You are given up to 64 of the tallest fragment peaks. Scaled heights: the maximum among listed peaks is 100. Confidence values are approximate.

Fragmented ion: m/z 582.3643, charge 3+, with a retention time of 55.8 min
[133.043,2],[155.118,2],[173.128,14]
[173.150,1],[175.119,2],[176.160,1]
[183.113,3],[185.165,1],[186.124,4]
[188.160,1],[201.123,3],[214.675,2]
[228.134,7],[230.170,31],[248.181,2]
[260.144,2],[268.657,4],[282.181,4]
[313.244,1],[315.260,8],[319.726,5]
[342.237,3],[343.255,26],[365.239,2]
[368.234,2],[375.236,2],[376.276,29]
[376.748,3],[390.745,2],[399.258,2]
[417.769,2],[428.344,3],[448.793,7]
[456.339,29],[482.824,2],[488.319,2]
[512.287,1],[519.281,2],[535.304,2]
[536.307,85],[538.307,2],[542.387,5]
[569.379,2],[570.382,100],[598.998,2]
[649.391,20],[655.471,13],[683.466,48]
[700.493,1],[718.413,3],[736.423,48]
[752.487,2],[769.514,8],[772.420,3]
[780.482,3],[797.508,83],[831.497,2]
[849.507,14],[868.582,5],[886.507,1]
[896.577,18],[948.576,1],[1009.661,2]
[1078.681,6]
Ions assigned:
376.276  y1 +K(tmt)
536.307  y2 +C(cam)
268.657  y2^2
649.391  y3 +I
736.423  y4 +S
849.507  y5 +L
948.576  y6 +V
343.255  b1 +(tmt)-L
456.339  b2 +I
570.382  b3 +N
683.466  b4 +I
797.508  b5 +N
896.577  b6 +V
1009.661  b7 +L
519.281  y2-NH3
260.144  y2-NH3^2
718.413  y4-H2O
831.497  y5-H2O
780.482  b5-NH3
1078.681  b8-H2O
315.260  a1
428.344  a2
542.387  a3
655.471  a4
769.514  a5
868.582  a6
173.128  int. LS-CO
183.113  int. LS-H2O
201.123  int. LS
228.134  int. IN
133.043  imm. C(cam)
230.170  tag ion
Candidate peptides:
#1 (tmt)-LININVLSIC(cam)K(tmt): 99%
PTMs: a TMT 6/10/11-plex tag on the N-terminus, carbamidomethylation on C10 and a TMT 6/10/11-plex tag on K11 | Monoisotopic mass: 1744.0687 Da | Error: +1.4 ppm | Bonds covered: 10 of 10 | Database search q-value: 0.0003 | Residues the ladder does not order: none

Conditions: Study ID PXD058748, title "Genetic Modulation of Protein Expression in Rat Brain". In terms of species, the sample is from Rattus norvegicus. The sample: material: whole brain. The enzyme used for digestion was trypsin. Instrument: Orbitrap Fusion; fragmentation: HCD.